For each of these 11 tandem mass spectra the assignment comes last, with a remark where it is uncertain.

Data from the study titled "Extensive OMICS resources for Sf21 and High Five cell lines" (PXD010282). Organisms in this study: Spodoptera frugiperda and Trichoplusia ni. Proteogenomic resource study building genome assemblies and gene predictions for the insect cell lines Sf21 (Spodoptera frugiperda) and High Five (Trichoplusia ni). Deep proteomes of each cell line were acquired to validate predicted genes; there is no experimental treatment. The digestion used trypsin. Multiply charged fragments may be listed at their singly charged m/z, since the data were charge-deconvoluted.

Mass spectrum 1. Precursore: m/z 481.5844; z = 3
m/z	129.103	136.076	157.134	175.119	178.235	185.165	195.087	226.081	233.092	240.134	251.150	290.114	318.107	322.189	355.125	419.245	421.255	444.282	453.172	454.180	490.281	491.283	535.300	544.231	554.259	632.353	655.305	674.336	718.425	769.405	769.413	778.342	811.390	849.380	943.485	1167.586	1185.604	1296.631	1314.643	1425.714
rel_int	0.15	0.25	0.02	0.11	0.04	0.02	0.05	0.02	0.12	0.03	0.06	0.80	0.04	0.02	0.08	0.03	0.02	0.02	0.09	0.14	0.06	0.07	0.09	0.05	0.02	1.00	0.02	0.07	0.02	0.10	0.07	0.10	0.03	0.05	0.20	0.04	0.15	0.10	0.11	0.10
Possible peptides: {"KETSDLHPNVFR": "99%"}
Modified residues: none; Formula: C63H99N19O20; Theoretical neutral mass: 1441.7314 Da
Peak assignments: 632.353 -> y5, 1185.604 -> y10, 1314.643 -> y11, 175.119 -> y1, 1296.631 -> y11-H2O, 535.300 -> y4, 769.413 -> y6, 674.336 -> b6, 251.150 -> int LH, 544.231 -> b5-NH3, 1167.586 -> y10-H2O, 240.134 -> b2-H2O, 811.390 -> b7, 421.255 -> y3, 322.189 -> y2

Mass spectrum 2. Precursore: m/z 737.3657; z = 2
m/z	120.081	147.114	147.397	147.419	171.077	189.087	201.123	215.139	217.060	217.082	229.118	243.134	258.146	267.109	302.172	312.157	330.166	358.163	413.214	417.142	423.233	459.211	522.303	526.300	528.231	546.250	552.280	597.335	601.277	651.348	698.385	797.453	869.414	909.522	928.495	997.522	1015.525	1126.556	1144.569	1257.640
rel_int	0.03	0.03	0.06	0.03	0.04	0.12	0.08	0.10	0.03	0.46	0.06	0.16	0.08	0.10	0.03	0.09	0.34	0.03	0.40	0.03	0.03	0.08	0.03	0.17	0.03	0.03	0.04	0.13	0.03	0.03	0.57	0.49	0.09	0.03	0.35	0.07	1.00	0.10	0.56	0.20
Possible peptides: {"TDLESMVTALHEK": "99%"}
Modified residues: none; Formula: C62H104N16O23S; Theoretical neutral mass: 1472.7181 Da; Protein match: Caspase Dronc (LOC113504482, A0A2H4WW93)
Peak assignments: 1015.525 -> y9, 698.385 -> y6, 1144.569 -> y10, 797.453 -> y7, 217.082 -> b2, 413.214 -> y3, 928.495 -> y8, 330.166 -> b3, 1257.640 -> y11, 526.300 -> y4, 243.134 -> int LE, 597.335 -> y5, 189.087 -> a2, 1126.556 -> y10-H2O, 267.109 -> int HE, 215.139 -> int LE-CO, 312.157 -> b3-H2O, 459.211 -> b4, 258.146 -> y2-H2O, 201.123 -> int VT, 997.522 -> y9-H2O, 229.118 -> int DL, 358.163 -> int DLE, 302.172 -> a3, 423.233 -> int TALH, 528.231 -> b5-H2O, 147.114 -> y1

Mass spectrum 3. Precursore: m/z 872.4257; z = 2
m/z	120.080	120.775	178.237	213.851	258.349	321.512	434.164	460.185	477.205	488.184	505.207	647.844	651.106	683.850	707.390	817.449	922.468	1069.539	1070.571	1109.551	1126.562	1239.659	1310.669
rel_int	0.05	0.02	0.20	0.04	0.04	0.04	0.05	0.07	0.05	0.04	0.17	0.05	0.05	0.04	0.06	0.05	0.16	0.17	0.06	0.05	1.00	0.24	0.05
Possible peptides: {"DGFNAIGFSQGSQFLR": "90%"}
Modified residues: none; Formula: C78H114N22O24; Theoretical neutral mass: 1742.8376 Da
Peak assignments: 1126.562 -> y10, 1239.659 -> y11, 1069.539 -> y9, 505.207 -> b5, 922.468 -> y8, 707.390 -> y6, 120.080 -> immonium F, 1310.669 -> y12, 1109.551 -> y10-NH3, 434.164 -> b4, 477.205 -> a5, 488.184 -> b5-NH3

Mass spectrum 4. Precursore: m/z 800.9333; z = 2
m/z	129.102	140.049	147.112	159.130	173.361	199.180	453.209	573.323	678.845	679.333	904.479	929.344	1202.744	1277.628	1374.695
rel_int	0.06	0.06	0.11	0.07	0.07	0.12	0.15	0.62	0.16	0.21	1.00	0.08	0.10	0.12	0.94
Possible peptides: {"LIPGTNTPYAPLSEK": "90%"}
Modified residues: none; Formula: C73H117N17O23; Theoretical neutral mass: 1599.8508 Da; Protein match: Uncharacterized protein LOC113497545 (LOC113497545, A0A7E5VXD0)
Peak assignments: 904.479 -> y8, 1374.695 -> y13, 573.323 -> y5, 679.333 -> y13-NH3^2, 678.845 -> y13-H2O^2, 199.180 -> a2, 1277.628 -> y12, 147.112 -> y1, 129.102 -> y1-H2O

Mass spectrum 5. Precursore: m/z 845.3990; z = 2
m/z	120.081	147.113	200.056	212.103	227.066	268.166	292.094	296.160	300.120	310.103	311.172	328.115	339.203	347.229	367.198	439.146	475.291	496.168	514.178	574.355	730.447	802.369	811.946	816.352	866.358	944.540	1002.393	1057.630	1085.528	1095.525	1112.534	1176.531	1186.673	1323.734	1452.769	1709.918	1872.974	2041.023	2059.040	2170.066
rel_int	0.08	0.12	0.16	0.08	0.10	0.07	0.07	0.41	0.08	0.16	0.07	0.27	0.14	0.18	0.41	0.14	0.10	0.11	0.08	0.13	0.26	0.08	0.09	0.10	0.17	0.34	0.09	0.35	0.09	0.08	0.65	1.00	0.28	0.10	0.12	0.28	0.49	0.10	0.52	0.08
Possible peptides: {"(-17.03)-QLAAFPNVFMHM(+15.99)ER": "50%", "(-17.03)-QLAAFPNVFM(+15.99)HMER": "40%"}
Peak assignments, assuming the first: 1176.531 -> y9, 1112.534 -> y9-CH4SO, 296.160 -> b3, 367.198 -> b4, 866.358 -> y6, 339.203 -> a4, 1085.528 -> b10-NH3, 802.369 -> y6-CH4SO, 120.081 -> immonium F, 311.172 -> int PNV, 268.166 -> a3

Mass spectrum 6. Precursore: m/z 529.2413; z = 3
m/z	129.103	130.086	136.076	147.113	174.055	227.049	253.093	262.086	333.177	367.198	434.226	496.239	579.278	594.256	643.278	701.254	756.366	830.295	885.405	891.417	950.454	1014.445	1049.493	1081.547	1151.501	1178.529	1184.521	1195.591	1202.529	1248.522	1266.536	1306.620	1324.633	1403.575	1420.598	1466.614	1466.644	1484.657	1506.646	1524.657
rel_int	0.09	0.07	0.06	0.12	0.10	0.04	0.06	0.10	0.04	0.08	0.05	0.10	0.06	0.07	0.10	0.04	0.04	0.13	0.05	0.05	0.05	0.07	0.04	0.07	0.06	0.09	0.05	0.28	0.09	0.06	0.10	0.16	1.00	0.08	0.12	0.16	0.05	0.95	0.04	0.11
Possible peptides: {"TC(+57.02)ENFRALC(+57.02)TGEK": "99%"}
Modified residues: carbamidomethylation on C2 and carbamidomethylation on C9; Formula: C64H104N20O23S2; Theoretical neutral mass: 1584.7025 Da
Peak assignments: 1324.633 -> y11, 1484.657 -> y12, 1195.591 -> y10, 1306.620 -> y11-H2O, 147.113 -> y1, 262.086 -> b2, 129.103 -> y1-H2O, 594.256 -> y5, 1081.547 -> y9, 130.086 -> y1-NH3, 434.226 -> y4, 1466.644 -> y12-H2O, 333.177 -> y3

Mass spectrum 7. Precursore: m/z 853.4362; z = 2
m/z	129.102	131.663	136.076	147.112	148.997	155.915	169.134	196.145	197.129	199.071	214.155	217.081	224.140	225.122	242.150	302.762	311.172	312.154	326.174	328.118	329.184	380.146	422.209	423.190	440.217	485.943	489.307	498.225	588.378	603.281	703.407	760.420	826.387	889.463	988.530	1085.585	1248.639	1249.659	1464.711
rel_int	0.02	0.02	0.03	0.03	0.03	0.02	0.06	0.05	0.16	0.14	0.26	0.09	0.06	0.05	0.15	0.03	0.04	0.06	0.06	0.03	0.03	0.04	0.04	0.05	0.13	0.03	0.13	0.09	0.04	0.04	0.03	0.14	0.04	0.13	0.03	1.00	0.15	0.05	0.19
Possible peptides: {"QLSEYPVEGDVTQIK": "99%"}
Modified residues: none; Formula: C75H120N18O27; Theoretical neutral mass: 1704.8570 Da; Protein match: Nucleoporin Nup43 (LOC113496447, A0A7E5VT44)
Peak assignments: 1085.585 -> y10, 214.155 -> a2, 1464.711 -> y13, 197.129 -> int PV, 242.150 -> b2, 1248.639 -> y11, 199.071 -> int SE-H2O, 760.420 -> y7, 889.463 -> y8, 489.307 -> y4, 440.217 -> b4-H2O, 217.081 -> int SE, 169.134 -> int PV-CO, 326.174 -> int PVE, 224.140 -> b2-H2O, 312.154 -> b3-NH3, 225.122 -> b2-NH3, 380.146 -> int SEY, 588.378 -> y5, 311.172 -> b3-H2O, 603.281 -> b5-H2O, 136.076 -> immonium Y, 147.112 -> y1, 988.530 -> y9, 329.184 -> b3, 703.407 -> y6, 129.102 -> y1-H2O

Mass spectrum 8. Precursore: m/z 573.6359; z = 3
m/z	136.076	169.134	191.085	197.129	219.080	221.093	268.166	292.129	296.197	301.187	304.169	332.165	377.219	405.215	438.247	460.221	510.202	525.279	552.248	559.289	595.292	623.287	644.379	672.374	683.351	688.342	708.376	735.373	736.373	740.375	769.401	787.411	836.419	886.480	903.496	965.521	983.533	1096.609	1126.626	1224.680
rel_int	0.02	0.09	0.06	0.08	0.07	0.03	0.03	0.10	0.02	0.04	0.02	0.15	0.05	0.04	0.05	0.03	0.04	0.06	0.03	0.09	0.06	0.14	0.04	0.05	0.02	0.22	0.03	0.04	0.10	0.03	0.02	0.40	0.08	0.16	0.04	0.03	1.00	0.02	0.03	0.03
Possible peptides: {"M(+15.99)AIYGAIPVVYSHGPK": "99%"}
Modified residues: oxidation on M1; Formula: C80H123N19O21S; Theoretical neutral mass: 1717.8862 Da
Peak assignments: 983.533 -> y9, 787.411 -> y7, 688.342 -> y6, 886.480 -> y8, 332.165 -> b3, 623.287 -> b6, 736.373 -> b7, 292.129 -> int YGA, 559.289 -> b6-CH4SO, 169.134 -> int PV-CO, 197.129 -> int PV, 219.080 -> b2, 191.085 -> a2, 525.279 -> y5, 595.292 -> a6, 438.247 -> y4, 672.374 -> b7-CH4SO, 405.215 -> int AIYG, 301.187 -> y3, 1224.680 -> y12, 268.166 -> b3-CH4SO, 708.376 -> a7, 965.521 -> y9-H2O, 552.248 -> b5, 221.093 -> int YG, 683.351 -> int PVVYSH, 296.197 -> int PVV, 136.076 -> immonium Y, 769.401 -> y7-H2O, 304.169 -> a3, 1096.609 -> y10

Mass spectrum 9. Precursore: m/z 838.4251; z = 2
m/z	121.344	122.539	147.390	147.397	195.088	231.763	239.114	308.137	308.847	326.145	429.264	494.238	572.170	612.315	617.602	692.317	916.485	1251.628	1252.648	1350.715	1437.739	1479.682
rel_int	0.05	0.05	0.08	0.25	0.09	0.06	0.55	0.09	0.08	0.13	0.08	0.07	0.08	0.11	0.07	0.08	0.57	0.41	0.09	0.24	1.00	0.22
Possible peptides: {"THSVSFTPYTPSPVR": "90%"}
Modified residues: none; Formula: C76H114N20O23; Theoretical neutral mass: 1674.8366 Da
Peak assignments: 1437.739 -> y13, 916.485 -> y8, 239.114 -> b2, 1251.628 -> y11, 1350.715 -> y12, 326.145 -> b3, 308.137 -> b3-H2O, 494.238 -> b5-H2O

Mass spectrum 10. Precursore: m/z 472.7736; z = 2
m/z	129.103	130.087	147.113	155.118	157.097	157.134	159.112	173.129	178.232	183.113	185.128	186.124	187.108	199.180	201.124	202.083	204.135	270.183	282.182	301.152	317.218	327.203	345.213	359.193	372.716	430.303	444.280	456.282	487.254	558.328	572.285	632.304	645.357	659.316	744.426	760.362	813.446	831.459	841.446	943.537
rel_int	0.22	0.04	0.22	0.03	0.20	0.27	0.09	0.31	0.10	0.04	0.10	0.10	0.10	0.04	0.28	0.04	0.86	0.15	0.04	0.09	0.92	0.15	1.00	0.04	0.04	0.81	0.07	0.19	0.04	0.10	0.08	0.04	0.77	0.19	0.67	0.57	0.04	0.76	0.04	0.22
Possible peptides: {"LSVSNVPTK": "99%"}
Modified residues: none; Formula: C41H73N11O14; Theoretical neutral mass: 943.5338 Da; Protein match: Ribosomal L1 domain-containing protein CG13096 (LOC113492171, A0A7E5VAL6)
Peak assignments: 345.213 -> y3, 645.357 -> y6, 831.459 -> y8, 744.426 -> y7, 173.129 -> a2, 201.124 -> b2, 129.103 -> y1-H2O, 147.113 -> y1, 327.203 -> y3-H2O, 558.328 -> y5, 187.108 -> int SV, 301.152 -> int VSN, 159.112 -> int SV-CO, 444.280 -> y4, 130.087 -> y1-NH3, 282.182 -> b3-H2O, 202.083 -> int SN, 372.716 -> y7^2, 183.113 -> b2-H2O, 813.446 -> y8-H2O

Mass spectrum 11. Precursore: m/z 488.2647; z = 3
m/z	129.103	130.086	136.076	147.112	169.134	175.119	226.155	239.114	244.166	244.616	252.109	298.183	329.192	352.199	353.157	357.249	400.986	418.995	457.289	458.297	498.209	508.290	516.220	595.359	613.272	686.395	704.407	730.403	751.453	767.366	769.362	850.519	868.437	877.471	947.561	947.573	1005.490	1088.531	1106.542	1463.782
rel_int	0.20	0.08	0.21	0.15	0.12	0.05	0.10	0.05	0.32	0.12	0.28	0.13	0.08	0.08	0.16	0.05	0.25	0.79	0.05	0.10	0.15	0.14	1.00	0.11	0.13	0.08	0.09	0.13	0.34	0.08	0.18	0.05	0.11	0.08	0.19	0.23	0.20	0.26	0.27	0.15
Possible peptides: {"HNTYPVGVHTLPK": "99%"}
Modified residues: none; Formula: C67H103N19O18; Theoretical neutral mass: 1461.7728 Da; Protein match: Adenosylhomocysteinase (LOC113493478, A0A7E5VG48)
Peak assignments: 516.220 -> b4, 751.453 -> y7, 244.166 -> y2, 252.109 -> b2, 1106.542 -> b10, 1088.531 -> b10-H2O, 947.573 -> y9, 136.076 -> immonium Y, 129.103 -> y1-H2O, 1005.490 -> b9, 769.362 -> b7, 353.157 -> b3, 498.209 -> b4-H2O, 147.112 -> y1, 613.272 -> b5, 298.183 -> y5^2, 595.359 -> y5, 868.437 -> b8, 458.297 -> y4, 226.155 -> y2-H2O, 130.086 -> y1-NH3, 352.199 -> int HTL, 357.249 -> y3, 239.114 -> int HT, 850.519 -> y8